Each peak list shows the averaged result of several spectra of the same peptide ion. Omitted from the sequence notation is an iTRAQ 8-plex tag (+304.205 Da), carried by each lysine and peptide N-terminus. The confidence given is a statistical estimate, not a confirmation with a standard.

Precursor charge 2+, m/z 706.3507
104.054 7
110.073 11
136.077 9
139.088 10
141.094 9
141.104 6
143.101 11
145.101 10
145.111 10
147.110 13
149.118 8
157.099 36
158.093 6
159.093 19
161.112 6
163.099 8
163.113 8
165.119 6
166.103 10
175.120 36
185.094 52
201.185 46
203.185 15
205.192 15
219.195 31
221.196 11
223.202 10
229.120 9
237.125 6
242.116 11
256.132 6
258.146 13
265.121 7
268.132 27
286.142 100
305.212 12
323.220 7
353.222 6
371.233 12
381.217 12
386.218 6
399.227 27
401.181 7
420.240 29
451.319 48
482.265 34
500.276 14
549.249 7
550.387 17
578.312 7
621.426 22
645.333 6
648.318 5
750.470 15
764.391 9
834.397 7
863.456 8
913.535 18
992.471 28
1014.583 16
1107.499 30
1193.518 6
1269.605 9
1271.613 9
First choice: DGTWVMNER
Estimated probability: 99%
Not ruled out: none close
Modifications: only the fixed ones
Chemical formula: C53[13C]7H94N17[15N]O19S
Organism: Escherichia coli
Fragment ions:
104.054 7 Imm-M
110.073 11 unknown
136.077 9 unknown
139.088 10 unknown
141.094 9 unknown
141.104 6 unknown
143.101 11 unknown
145.101 10 unknown
145.111 10 unknown
147.110 13 unknown
149.118 8 unknown
157.099 36 unknown
158.093 6 y1-17
159.093 19 Imm-W
161.112 6 unknown
163.099 8 unknown
163.113 8 unknown
165.119 6 unknown
166.103 10 unknown
175.120 36 y1
185.094 52 unknown
201.185 46 unknown
203.185 15 unknown
205.192 15 unknown
219.195 31 unknown
221.196 11 unknown
223.202 10 unknown
229.120 9 unknown
237.125 6 unknown
242.116 11 unknown
256.132 6 unknown
258.146 13 unknown
265.121 7 unknown
268.132 27 unknown
286.142 100 unknown
305.212 12 whole tag
323.220 7 unknown
353.222 6 unknown
371.233 12 unknown
381.217 12 unknown
386.218 6 unknown
399.227 27 unknown
401.181 7 y3-17
420.240 29 b1
451.319 48 unknown
482.265 34 unknown
500.276 14 unknown
549.249 7 y4
550.387 17 unknown
578.312 7 b3
621.426 22 unknown
645.333 6 unknown
648.318 5 y5
750.470 15 unknown
764.391 9 b4
834.397 7 y6
863.456 8 b5
913.535 18 unknown
992.471 28 y8
1014.583 16 unknown
1107.499 30 unknown
1193.518 6 unknown
1269.605 9 unknown
1271.613 9 unknown

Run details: The sample is from Escherichia coli. The peptide ions were fragmented by HCD.